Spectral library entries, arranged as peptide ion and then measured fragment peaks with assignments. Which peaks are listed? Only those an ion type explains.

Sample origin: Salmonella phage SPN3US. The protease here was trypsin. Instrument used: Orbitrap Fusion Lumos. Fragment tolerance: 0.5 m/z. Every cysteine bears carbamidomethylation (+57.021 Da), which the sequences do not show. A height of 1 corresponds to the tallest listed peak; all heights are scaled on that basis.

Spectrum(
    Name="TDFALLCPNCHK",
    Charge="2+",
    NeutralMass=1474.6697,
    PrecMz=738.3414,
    mz_values=[655.23,120.09,364.13,815.24,928.29,444.18,217.10,129.06,435.20,147.05,284.19,417.14,1041.36,110.09,520.25,798.27,548.25,729.48,199.15,1112.58],
    intensity_values=[1.00,0.87,0.78,0.66,0.66,0.59,0.57,0.54,0.54,0.37,0.34,0.33,0.32,0.31,0.30,0.24,0.22,0.19,0.17,0.16],
    label=["y5","F immonium","b3","y6","y7","y3","b2","y1-H2O","b4","y1","y2","b4-H2O","y8","H immonium","a5","y6-NH3","b5","precursor-H2O^2+","b2-H2O","y9"]
)
Reliability: 99%